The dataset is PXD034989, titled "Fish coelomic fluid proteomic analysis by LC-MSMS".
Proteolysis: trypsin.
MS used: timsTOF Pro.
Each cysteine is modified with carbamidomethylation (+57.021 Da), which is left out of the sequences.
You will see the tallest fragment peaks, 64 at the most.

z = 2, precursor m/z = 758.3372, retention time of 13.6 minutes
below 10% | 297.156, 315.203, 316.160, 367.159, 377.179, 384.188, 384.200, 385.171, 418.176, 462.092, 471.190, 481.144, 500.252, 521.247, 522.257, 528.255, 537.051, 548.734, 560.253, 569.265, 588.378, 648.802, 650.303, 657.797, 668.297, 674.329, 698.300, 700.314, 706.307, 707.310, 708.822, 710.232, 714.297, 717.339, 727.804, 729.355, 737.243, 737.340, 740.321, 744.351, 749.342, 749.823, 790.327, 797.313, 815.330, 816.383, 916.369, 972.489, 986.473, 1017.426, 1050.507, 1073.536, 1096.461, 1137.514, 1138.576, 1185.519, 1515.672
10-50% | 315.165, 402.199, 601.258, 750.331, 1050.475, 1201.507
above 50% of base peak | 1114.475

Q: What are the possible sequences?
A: NSLSPTTM(+15.99)M(+15.99)SEGTK, 99%

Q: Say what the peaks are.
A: 297.156 is b(3)-H2O+, 315.165 is b(3)+, 384.188 is b(4)-H2O+, 385.171 is b(4)-NH3+, 402.199 is b(4)+, 521.247 is y(5)+, 548.734 is y(10)-H2O++, 601.258 is y(11)++, 648.802 is y(12)-H2O++, 657.797 is y(12)++, 668.297 is y(6)+, 749.342 is precursor-H2O++, 749.823 is precursor-NH3++, 797.313 is y(7)-H2O+, 815.330 is y(7)+, 916.369 is y(8)+, 1017.426 is y(9)+, 1050.475 is y(10)-CH4SO+, 1096.461 is y(10)-H2O+, 1114.475 is y(10)+, 1137.514 is y(11)-CH4SO+, 1201.507 is y(11)+, 1515.672 is precursor+

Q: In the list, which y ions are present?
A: y5, y6, y7, y8, y9, y10, y11 and y12.

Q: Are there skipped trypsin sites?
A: No, none.

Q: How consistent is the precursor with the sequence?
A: The mass error is +0.4 ppm, as the calculated m/z is 758.3369.

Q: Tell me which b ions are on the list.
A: b3 and b4.